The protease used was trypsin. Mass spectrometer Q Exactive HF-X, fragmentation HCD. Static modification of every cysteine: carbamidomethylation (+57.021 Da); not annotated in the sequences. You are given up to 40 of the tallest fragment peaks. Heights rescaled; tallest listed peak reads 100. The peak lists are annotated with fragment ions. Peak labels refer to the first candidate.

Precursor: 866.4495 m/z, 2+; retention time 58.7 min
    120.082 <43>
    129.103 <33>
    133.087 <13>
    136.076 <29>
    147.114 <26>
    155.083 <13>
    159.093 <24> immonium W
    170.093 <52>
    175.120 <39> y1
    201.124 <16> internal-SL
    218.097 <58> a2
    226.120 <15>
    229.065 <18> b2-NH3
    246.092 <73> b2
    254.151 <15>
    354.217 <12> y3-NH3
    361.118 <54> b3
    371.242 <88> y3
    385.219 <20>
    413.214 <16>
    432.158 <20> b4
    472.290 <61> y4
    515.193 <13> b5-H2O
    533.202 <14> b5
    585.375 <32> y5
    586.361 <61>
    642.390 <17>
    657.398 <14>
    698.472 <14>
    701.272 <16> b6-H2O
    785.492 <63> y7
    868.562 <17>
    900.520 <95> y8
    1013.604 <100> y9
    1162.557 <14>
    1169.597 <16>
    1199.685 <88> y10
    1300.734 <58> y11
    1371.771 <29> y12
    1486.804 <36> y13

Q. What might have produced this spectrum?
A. NMDATWLDSLLTPVR
How sure: 99%

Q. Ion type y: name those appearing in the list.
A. y1, y3, y4, y5, y7, y8, y9, y10, y11, y12 and y13.

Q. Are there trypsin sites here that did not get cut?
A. Count: 0.